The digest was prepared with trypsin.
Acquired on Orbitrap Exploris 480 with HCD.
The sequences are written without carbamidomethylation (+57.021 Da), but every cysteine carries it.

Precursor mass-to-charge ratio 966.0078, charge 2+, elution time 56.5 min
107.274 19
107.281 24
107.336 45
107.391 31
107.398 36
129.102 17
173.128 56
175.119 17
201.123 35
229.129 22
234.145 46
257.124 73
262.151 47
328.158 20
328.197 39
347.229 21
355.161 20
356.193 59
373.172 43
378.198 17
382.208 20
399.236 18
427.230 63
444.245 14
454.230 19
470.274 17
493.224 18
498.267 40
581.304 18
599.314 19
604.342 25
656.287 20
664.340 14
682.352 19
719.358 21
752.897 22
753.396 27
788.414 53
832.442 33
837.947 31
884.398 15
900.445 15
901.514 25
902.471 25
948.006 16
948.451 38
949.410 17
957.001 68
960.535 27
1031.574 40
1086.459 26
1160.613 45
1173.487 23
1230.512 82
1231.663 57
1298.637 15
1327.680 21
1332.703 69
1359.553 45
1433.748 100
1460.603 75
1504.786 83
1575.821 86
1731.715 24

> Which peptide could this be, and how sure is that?
AGGAVAATTAEAKLDEQLSK
Posterior probability: 99%

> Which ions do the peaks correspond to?
129.10 -> y1-H2O, 229.13 -> a4, 234.15 -> y2, 257.12 -> b4, 328.20 -> a5, 347.23 -> y3, 356.19 -> b5, 399.24 -> a6, 427.23 -> b6, 470.27 -> a7, 498.27 -> b7, 581.30 -> b8-H2O, 599.31 -> b8, 664.34 -> b15++, 682.35 -> b9-H2O, 719.36 -> y6, 752.90 -> y14++, 753.40 -> b10-H2O, 788.41 -> y15++, 832.44 -> y7, 837.95 -> y16++, 900.45 -> b11, 957.00 -> precursor-H2O++, 960.54 -> y8, 1031.57 -> y9, 1160.61 -> y10, 1231.66 -> y11, 1327.68 -> b15, 1332.70 -> y12, 1433.75 -> y13, 1504.79 -> y14, 1575.82 -> y15
Another precursor seems to contribute: TVGDVTEGSSDLDYDGSSK/2 at m/z 966.42, with 201.12 -> b2, 373.17 -> b4, 378.20 -> y4, 493.22 -> y5, 656.29 -> y6, 884.40 -> y8, 1086.46 -> y10, 1173.49 -> y11, 1230.51 -> y12, 1359.55 -> y13, 1460.60 -> y14, 1731.72 -> y17